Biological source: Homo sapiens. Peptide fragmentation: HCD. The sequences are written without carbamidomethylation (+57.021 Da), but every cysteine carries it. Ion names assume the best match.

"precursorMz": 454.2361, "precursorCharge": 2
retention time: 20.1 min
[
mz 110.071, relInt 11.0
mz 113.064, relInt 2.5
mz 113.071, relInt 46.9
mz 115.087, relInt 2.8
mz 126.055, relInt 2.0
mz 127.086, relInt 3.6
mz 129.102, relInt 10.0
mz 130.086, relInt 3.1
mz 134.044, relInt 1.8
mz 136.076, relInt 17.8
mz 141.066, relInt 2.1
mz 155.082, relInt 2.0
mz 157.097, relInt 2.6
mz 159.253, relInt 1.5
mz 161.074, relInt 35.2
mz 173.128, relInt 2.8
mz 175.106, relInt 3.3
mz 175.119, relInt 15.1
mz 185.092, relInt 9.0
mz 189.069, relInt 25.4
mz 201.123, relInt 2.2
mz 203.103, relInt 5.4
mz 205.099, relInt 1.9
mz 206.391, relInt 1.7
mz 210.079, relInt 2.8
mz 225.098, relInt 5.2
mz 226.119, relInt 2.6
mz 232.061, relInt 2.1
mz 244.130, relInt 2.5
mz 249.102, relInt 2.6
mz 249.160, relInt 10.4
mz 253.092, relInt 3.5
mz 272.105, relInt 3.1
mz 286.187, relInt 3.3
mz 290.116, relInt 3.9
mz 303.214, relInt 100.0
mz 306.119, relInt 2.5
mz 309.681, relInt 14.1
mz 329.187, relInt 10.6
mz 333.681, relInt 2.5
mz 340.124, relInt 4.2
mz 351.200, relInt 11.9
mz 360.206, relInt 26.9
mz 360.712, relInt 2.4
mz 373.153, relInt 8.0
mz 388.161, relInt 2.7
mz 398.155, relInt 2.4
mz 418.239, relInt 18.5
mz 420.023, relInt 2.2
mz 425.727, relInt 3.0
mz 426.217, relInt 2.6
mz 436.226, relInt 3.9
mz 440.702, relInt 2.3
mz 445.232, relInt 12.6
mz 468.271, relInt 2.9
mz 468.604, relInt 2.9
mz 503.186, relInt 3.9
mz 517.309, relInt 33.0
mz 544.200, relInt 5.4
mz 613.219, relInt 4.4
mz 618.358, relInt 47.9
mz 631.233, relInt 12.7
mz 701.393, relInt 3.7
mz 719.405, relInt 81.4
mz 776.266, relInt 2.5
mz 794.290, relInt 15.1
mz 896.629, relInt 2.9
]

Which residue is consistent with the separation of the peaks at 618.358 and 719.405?
Subtraction gives 101.047, which matches the residue mass of threonine (T) (101.048).

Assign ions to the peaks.
175.12 -> y1 +R, 303.21 -> y2 +K, 418.24 -> y3 +D, 517.31 -> y4 +V, 618.36 -> y5 +T, 309.68 -> y5^2+, 719.41 -> y6 +T, 360.21 -> y6^2+, 425.73 -> y7^2+ +M, 189.07 -> b2 +GM, 290.12 -> b3 +T, 286.19 -> y2-NH3, 701.39 -> y6-H2O, 351.20 -> y6-H2O^2+, 272.11 -> b3-H2O, 373.15 -> b4-H2O, 161.07 -> a2, 445.23 -> precursor-H2O^2+, 173.13 -> internal-TV-CO, 175.11 -> internal-TT-CO, 185.09 -> internal-TT-H2O, 201.12 -> internal-TV, 203.10 -> internal-TT, 244.13 -> internal-DK

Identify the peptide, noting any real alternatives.
* GMTTVDKR | 99%

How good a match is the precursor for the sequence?
theoretical_mz=454.2369; error=-1.8 ppm.

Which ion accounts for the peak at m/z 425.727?
At m/z 425.727 the ion is y7^2+, which denotes the last 7 residues (MTTVDKR), charge 2+.

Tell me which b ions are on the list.
b2 and b3.

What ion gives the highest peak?
The signal at m/z 303.214 corresponds to y2, namely the last 2 residues (KR), charge 1+.